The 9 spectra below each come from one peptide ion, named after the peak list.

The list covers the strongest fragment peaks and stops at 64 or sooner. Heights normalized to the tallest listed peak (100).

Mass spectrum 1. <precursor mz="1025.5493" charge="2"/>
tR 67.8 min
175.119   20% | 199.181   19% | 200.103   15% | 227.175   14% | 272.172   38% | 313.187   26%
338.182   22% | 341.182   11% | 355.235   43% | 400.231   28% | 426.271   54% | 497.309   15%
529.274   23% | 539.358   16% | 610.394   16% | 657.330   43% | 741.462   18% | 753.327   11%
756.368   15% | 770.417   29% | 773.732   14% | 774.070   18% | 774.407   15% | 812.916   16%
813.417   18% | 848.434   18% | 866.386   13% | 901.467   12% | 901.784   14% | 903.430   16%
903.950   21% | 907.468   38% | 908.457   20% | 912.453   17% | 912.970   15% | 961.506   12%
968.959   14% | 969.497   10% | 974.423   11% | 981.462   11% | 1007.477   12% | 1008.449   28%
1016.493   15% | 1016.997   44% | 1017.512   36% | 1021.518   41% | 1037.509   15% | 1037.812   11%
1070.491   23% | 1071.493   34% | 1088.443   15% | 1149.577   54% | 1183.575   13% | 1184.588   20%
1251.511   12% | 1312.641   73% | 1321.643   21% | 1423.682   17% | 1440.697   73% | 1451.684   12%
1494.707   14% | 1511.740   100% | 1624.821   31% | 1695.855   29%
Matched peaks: y1 (175.119), y2 (272.172), y3 (400.231), y4 (529.274), y5 (657.330), y6 (770.417), y7 (907.468), y8 (1021.518), y9 (1149.577), y10 (1312.641), y11 (1440.697), y12 (1511.740), y12(2+) (756.368), y13 (1624.821), y13(2+) (812.916), y14 (1695.855), y14(2+) (848.434), y15(2+) (912.453), b2 (227.175), b3 (355.235), b4 (426.271), b5 (539.358), b6 (610.394), y11-17 (1423.682), y12-17 (1494.707), y15-17(2+) (903.950), a2 (199.181), int(QA) (200.103), int(LQA) (313.187), y13(2+) isotope (813.417)
Best candidate: LLQALAQYQNHLQEQPR
Match confidence: 0.99

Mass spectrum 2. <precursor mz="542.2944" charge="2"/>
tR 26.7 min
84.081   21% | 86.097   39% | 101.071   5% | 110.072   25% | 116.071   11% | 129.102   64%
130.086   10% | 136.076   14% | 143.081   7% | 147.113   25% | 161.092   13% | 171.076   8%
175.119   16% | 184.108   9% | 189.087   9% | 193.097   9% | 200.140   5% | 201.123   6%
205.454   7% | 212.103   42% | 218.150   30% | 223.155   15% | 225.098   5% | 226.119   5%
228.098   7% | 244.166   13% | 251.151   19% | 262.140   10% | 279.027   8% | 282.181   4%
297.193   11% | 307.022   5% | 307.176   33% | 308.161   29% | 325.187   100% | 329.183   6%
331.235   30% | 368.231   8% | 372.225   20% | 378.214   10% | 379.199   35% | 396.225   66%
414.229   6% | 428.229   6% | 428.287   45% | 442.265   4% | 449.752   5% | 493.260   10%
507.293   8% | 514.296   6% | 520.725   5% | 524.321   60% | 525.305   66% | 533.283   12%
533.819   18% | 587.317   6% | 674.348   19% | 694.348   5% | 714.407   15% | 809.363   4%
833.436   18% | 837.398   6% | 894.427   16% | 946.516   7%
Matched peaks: y1 (147.113), y2 (262.140), y7 (833.436), y8 (946.516), b2 (251.151), b6 (694.348), y1-18 (129.102), y1-17 (130.086), y3-18 (372.225), a2 (223.155), p-18(2+) (533.283), immonium K-17 (84.081), immonium L/I (86.097), immonium H (110.072)
Best candidate: HLSENIKDK
Match confidence: 0.98

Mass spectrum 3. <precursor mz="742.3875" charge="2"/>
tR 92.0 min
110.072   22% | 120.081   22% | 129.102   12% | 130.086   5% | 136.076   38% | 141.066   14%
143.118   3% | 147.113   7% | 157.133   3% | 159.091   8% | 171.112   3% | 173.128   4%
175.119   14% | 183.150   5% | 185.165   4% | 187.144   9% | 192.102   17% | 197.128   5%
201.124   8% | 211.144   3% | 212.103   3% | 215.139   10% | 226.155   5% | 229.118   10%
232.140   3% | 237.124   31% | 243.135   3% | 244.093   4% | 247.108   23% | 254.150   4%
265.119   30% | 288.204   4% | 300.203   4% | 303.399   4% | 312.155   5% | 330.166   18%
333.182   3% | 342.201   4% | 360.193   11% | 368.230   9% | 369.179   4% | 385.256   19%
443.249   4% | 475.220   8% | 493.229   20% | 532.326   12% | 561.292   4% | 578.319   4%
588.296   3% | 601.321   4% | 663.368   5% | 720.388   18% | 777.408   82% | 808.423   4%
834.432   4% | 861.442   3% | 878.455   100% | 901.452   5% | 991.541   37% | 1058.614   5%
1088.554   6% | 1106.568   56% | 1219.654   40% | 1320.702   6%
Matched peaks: y1 (175.119), y2 (288.204), y3 (385.256), y4 (532.326), y5 (663.368), y6 (720.388), y7 (777.408), y8 (878.455), y9 (991.541), y10 (1106.568), y11 (1219.654), y12 (1320.702), b2 (265.119), b4 (493.229), y3-17 (368.230), y10-18 (1088.554), y11-18(2+) (601.321), b2-18 (247.108), b3-18 (360.193), b4-18 (475.220), a2 (237.124), int(PL-28) (183.150), int(TL-28) (187.144), int(TL-18) (197.128), int(LD-28) (201.124), int(PL) (211.144), int(TL) (215.139), int(LD) (229.118), int(TLD-18) (312.155), int(TLD) (330.166), int(LDL) (342.201), int(TLDL) (443.249), immonium F (120.081), immonium Y (136.076)
Best candidate: YTLDLTGGMFPLR
Match confidence: 0.99

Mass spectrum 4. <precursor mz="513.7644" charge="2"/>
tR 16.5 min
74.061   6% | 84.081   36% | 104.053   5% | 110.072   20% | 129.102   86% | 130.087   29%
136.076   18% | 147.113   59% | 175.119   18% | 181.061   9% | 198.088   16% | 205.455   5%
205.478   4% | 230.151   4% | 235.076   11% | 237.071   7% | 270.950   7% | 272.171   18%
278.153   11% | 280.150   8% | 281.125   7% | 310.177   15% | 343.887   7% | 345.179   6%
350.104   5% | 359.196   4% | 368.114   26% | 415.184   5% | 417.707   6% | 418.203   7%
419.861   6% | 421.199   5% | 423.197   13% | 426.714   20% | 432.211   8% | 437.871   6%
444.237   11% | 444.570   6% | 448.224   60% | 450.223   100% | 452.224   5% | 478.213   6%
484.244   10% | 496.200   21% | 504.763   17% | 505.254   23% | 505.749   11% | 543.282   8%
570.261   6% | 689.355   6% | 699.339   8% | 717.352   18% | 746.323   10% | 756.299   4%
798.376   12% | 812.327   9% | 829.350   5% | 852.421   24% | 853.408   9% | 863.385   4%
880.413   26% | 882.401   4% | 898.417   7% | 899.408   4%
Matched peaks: y1 (147.113), y2 (310.177), y4 (484.244), b4 (543.282), b6 (717.352), b7 (880.413), y1-18 (129.102), y1-17 (130.087), y7-18 (852.421), y7-17 (853.408), y7-18(2+) (426.714), b6-18 (699.339), b7-17 (863.385), a6 (689.355), p-18(2+) (504.763), p-17(2+) (505.254), immonium K-17 (84.081), immonium Y (136.076)
Best candidate: RKEESSYK
Match confidence: 0.90

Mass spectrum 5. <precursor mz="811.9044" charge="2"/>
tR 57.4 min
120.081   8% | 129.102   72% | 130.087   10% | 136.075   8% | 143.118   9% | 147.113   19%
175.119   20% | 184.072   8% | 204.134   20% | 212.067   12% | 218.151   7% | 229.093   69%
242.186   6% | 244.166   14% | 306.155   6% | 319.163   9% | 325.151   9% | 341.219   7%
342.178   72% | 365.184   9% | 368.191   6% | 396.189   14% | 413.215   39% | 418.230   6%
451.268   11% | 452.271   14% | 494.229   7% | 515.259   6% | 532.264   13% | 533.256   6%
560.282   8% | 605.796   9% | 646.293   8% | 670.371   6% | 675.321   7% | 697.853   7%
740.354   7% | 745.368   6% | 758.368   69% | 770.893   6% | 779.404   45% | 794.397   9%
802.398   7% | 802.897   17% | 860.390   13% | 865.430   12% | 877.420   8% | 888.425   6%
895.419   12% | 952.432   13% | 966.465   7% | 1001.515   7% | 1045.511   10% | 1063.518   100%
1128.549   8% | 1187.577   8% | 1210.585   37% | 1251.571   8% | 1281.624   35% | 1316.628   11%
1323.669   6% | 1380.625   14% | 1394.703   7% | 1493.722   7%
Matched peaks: y1 (147.113), y2 (204.134), y3 (319.163), y4 (418.230), y5 (533.256), y7 (758.368), y8 (895.419), y9 (966.465), y10 (1063.518), y10(2+) (532.264), y11 (1210.585), y11(2+) (605.796), y12 (1281.624), y13 (1394.703), y13(2+) (697.853), b2 (229.093), b3 (342.178), b4 (413.215), b5 (560.282), b8 (865.430), y1-18 (129.102), y1-17 (130.087), y7-18 (740.354), y8-18 (877.420), y10-18 (1045.511), b2-17 (212.067), b3-17 (325.151), b4-17 (396.189), p-18(2+) (802.897), int(PAH) (306.155), int(PAHPQD) (646.293), immonium F (120.081)
Best candidate: NNLAFPAHPQDVDGK
Match confidence: 0.99

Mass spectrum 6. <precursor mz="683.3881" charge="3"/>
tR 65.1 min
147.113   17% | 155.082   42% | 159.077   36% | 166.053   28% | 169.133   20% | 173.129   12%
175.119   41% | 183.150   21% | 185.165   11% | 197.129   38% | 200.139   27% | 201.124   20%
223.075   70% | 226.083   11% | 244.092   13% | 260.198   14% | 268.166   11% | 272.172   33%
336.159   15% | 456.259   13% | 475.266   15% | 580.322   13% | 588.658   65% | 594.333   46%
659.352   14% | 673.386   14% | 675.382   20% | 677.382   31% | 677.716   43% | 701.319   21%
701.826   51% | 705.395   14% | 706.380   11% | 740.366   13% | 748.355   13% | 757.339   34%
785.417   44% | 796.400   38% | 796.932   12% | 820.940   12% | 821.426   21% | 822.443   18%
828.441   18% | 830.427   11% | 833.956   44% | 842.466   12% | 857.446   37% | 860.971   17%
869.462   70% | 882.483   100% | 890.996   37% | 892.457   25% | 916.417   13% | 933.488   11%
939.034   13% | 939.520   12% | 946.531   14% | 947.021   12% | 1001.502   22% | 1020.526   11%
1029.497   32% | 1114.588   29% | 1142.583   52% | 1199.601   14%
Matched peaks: y1 (175.119), y2 (272.172), y4 (456.259), y8 (933.488), y9 (1020.526), y12(2+) (659.352), y15(2+) (842.466), y16(2+) (890.996), y16(3+) (594.333), b2 (155.082), b3 (268.166), y15-17(2+) (833.956), y16-17(2+) (882.483), y17-17(2+) (939.034), p-18(3+) (677.382), p-17(3+) (677.716)
Best candidate: GPLPPLRPLSSTGYRPSPR
Match confidence: 0.99

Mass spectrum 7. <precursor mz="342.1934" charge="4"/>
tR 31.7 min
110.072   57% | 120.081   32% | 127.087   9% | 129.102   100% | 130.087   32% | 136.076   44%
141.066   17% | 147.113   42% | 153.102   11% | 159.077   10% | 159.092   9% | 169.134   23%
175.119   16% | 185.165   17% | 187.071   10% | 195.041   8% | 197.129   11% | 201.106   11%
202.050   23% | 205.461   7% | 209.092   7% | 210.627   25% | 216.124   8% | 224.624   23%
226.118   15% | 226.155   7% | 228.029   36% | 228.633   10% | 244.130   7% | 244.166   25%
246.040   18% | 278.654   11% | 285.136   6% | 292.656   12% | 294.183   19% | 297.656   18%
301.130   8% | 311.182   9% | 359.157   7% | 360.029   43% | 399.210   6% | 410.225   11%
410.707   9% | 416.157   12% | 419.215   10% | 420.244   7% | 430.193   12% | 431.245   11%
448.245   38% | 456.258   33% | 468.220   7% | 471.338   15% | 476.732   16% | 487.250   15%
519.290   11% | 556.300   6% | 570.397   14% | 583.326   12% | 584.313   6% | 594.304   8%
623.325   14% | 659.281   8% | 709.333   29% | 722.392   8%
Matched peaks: y1 (147.113), y2 (244.166), y6 (623.325), y7 (722.392), y8(2+) (410.225), b3 (311.182), b4 (448.245), b4(2+) (224.624), y1-18 (129.102), y1-17 (130.087), y2-18 (226.155), a4 (420.244), immonium H (110.072)
Best candidate: RGPHVPVGHNAPK
Match confidence: 0.99

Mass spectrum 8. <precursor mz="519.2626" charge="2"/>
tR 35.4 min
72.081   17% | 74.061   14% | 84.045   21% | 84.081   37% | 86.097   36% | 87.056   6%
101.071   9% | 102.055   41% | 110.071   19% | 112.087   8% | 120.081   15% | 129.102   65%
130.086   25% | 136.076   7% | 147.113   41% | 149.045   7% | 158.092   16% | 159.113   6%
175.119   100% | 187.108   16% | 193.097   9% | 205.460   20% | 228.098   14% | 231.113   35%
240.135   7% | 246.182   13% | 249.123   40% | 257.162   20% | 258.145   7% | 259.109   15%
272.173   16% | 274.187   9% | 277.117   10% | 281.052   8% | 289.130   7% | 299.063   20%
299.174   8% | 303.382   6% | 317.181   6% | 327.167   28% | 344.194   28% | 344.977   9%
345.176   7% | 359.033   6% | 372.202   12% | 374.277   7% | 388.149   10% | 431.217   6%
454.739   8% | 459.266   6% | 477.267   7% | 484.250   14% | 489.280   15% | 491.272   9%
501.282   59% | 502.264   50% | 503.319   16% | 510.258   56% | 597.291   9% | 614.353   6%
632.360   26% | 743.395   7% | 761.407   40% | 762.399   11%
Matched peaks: y1 (147.113), y2 (246.182), y3 (374.277), y4 (503.319), y5 (632.360), y6 (761.407), y7(2+) (454.739), b2 (277.117), y1-18 (129.102), y1-17 (130.086), y5-18 (614.353), y6-18 (743.395), y6-18(2+) (372.202), b2-18 (259.109), b3-18 (388.149), a1 (102.055), a2 (249.123), p-18(2+) (510.258), immonium V (72.081), immonium E-18 (84.045), immonium K-17 (84.081), immonium F (120.081)
Best candidate: EFEEEKVK
Match confidence: 0.99

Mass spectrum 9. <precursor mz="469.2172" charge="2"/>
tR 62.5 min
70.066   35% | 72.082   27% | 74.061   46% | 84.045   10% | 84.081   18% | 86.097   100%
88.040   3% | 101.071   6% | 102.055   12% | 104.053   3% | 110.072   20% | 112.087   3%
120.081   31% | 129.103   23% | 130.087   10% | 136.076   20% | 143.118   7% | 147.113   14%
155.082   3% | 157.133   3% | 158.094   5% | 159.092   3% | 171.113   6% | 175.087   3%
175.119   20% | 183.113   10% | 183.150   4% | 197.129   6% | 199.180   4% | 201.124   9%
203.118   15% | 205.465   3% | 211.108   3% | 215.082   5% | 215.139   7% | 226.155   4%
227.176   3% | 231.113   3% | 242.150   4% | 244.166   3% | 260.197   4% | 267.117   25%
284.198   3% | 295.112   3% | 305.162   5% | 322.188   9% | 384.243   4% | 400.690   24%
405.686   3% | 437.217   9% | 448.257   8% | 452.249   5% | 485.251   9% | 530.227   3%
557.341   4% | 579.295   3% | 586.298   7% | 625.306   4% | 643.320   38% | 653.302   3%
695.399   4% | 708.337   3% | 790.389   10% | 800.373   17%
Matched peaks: y1 (175.119), y2 (322.188), y3 (485.251), y4 (586.298), y5 (643.320), y6 (790.389), b2 (295.112), y1-17 (158.094), y2-17 (305.162), y5-18 (625.306), b2-64 (231.113), a2 (267.117), p-64(2+) (437.217), immonium T (74.061), immonium M (104.053), immonium R-17 (112.087), immonium F (120.081), immonium Y (136.076)
Best candidate: M(+15.99)FGTYFR
Match confidence: 0.99

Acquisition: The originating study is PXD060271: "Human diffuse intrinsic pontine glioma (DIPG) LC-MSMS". The sample derives from Homo sapiens. Sample details: material: cells; extract: anti-Flag immunoprecipitation. Proteins were subjected to digestion with trypsin. Recorded with HCD fragmentation (instrument: Q Exactive HF).